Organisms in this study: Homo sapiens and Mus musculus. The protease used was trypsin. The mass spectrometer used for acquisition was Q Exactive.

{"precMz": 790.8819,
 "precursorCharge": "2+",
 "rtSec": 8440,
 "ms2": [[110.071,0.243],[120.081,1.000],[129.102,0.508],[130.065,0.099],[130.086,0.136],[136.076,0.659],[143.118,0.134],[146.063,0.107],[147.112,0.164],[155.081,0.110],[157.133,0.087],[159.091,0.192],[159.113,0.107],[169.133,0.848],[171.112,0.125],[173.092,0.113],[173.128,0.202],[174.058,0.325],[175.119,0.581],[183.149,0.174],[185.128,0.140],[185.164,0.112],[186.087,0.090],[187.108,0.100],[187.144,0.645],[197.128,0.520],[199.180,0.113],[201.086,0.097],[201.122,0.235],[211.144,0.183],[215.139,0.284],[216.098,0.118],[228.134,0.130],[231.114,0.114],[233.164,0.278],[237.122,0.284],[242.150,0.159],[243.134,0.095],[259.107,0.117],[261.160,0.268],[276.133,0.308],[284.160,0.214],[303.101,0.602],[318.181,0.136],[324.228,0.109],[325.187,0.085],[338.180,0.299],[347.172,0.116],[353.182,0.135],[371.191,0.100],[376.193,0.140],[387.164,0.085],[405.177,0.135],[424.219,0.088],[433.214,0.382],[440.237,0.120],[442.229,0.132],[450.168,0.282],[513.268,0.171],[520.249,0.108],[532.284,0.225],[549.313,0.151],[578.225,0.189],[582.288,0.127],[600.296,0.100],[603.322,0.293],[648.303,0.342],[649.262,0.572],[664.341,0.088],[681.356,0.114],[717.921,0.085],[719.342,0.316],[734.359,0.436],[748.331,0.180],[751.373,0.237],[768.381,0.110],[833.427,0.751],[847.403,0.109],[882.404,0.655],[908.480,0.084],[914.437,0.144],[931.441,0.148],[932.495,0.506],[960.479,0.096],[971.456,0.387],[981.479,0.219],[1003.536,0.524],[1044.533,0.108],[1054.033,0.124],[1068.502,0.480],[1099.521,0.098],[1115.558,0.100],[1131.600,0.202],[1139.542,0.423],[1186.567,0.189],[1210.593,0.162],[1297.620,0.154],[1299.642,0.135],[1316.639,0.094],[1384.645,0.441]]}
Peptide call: [Acetyl]-MEFQAVVMAVGGGSR
How sure: 0.99
Not ruled out: n/a
Mods: acetylation on the N-terminus
Molecular formula: C67H109N19O21S2
Precursor mass error: +0.4 ppm
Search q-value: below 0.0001
Precursor neutral mass: 1579.749 Da
Stretches of unproven order: G12-S14
Assignments:
175.119,y1+
376.193,y4+
433.214,y5+
532.284,y6+
603.322,y7+
734.359,y8+
833.427,y9+
932.495,y10+
1003.536,y11+
1131.600,y12+
174.058,b1+
303.101,b2+
450.168,b3+
578.225,b4+
649.262,b5+
748.331,b6+
847.403,b7+
146.063,a1+
228.134,internal AVG
347.172,internal FQA
387.164,internal EFQ-H2O
405.177,internal EFQ
120.081,immonium F
Probably mixed in: PVSSAASVYAGAGGSGSR, charge 2, m/z 790.89; its peaks: b2+ 197.128, b3+ 284.160, b4+ 371.191, b5+ 442.229, b6+ 513.268, y6+ 520.249, b7+ 600.296, y8+ 648.303, y9+ 719.342, y10+ 882.404, y11+ 981.479, y12+ 1068.502, y13+ 1139.542, y16+ 1384.645